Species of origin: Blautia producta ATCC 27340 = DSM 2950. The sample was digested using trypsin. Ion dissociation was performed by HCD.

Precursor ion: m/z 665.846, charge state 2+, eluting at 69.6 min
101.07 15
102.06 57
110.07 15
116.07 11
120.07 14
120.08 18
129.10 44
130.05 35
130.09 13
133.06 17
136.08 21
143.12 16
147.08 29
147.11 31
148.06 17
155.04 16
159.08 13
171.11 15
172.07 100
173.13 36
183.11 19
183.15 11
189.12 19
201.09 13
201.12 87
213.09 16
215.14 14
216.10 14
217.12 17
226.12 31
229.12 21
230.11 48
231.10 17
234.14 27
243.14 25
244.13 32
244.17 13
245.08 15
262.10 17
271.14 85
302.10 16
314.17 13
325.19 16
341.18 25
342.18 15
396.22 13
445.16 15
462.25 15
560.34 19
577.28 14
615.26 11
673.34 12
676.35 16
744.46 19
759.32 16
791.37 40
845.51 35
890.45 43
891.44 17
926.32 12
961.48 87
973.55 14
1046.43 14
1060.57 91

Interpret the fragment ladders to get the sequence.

Precursor: m/z 665.846; charge: 2+; neutral mass: 1329.677 Da.

From the C-terminus, the y series, with water plus one proton (19.018) as its origin:
y1 147.11: +128.09 = K
y2 234.14: +87.03 = S
y4 462.25: +228.11 = a gap consistent with D + L/I, or E + V, or M + P
y5 577.28: +115.03 = D
y6 676.35: +99.07 = V
y7 791.37: +115.02 = D
y8 890.45: +99.08 = V
y9 961.48: +71.03 = A
The gap from the last y ion to the whole peptide (MH+) is 369.20, which corresponds to an unread stretch

b ladder (N-terminus first), start = proton (1.007):
b2 172.07: +171.06 = a gap consistent with G + N
b3 271.14: +99.07 = V

The complement of y 961.48 lies 99.07 from b 271.14: V

Combined: {171.06}VVAVDVD{228.11}SK. These steps give only the mass of each gap.

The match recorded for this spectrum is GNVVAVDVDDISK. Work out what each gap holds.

GN accounts for the 171.06 gap (calc. 171.064).
DI accounts for the 228.11 gap (calc. 228.111).
Peptide mass: 1329.678 Da (calculated).

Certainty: 99%
Peak labels: 147.11 = y1 | 234.14 = y2 | 462.25 = y4 | 577.28 = y5 | 676.35 = y6 | 791.37 = y7 | 890.45 = y8 | 961.48 = y9 | 172.07 = b2 | 271.14 = b3 | 129.10 = y1-H2O | 130.09 = y1-NH3 | 217.12 = y2-NH3 | 155.04 = b2-NH3 | 243.14 = a3 | 314.17 = internal-VDV | 445.16 = internal-DVDD